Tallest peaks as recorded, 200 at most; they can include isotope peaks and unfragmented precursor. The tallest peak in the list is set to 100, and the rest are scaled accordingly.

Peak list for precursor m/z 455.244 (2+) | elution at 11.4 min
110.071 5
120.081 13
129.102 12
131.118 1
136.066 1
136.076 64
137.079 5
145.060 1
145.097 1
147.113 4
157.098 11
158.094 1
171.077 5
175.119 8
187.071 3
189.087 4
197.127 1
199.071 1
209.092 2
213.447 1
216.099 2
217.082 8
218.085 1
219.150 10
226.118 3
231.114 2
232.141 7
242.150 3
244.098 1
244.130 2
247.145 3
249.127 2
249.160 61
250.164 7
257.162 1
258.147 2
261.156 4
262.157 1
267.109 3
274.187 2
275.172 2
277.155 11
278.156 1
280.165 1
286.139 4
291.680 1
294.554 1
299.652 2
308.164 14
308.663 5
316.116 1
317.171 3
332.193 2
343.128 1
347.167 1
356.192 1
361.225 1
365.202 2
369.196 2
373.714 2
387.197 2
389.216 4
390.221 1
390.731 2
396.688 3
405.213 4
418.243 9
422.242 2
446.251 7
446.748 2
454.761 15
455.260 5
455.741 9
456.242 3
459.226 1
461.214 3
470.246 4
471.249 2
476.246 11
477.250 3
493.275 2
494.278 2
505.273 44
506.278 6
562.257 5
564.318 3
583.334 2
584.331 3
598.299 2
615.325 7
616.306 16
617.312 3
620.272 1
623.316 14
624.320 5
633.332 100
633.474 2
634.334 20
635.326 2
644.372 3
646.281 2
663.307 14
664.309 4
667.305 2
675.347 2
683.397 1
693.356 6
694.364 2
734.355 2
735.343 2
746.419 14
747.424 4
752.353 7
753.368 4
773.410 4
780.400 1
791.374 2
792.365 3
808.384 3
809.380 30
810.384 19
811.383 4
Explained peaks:
175.119 y1
274.187 y2
361.225 y3
418.243 y4
505.273 y5
633.332 y6
317.171 y6++
746.419 y7
373.714 y7++
277.155 b2
405.213 b3
158.094 y1-NH3
257.162 y2-NH3
615.325 y6-H2O
616.306 y6-NH3
308.164 y6-H2O++
365.202 y7-NH3++
249.160 a2
145.060 internal SG
216.099 internal QS
226.118 internal GSV-H2O
242.150 internal LQ
244.130 internal GSV
136.076 imm. Y
137.079 imm. Y iso1
250.164 a2 iso1
278.156 b2 iso1
308.663 y6-H2O++ iso1
506.278 y5 iso1
617.312 y6-NH3 iso1
634.334 y6 iso1
747.424 y7 iso1
Peptide: YLQSGSVR
Reliability: 99%
Monoisotopic mass: 908.4716 Da; Explained intensity: 54%; Backbone bonds with an ion: 7 of 7; Source protein: Collagen alpha-2(I) chain (Col1a2, Q01149); Residues: 24-31; Taxon: Mus musculus; Observed mass: 908.473 Da; Stretches of unproven order: none

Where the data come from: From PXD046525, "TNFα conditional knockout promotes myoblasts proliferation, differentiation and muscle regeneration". Species sampled: Mus musculus. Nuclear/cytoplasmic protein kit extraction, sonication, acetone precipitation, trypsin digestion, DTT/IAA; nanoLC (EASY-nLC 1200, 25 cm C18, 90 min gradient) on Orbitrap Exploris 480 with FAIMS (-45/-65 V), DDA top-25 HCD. Sample conditions: material: primary myoblasts; genotype: floxed control (Tnf flox); time: 2 days differentiation; extract: nuclear protein fraction. Protein cleavage by trypsin. Fragment spectra were generated by HCD and measured on Orbitrap Exploris 480.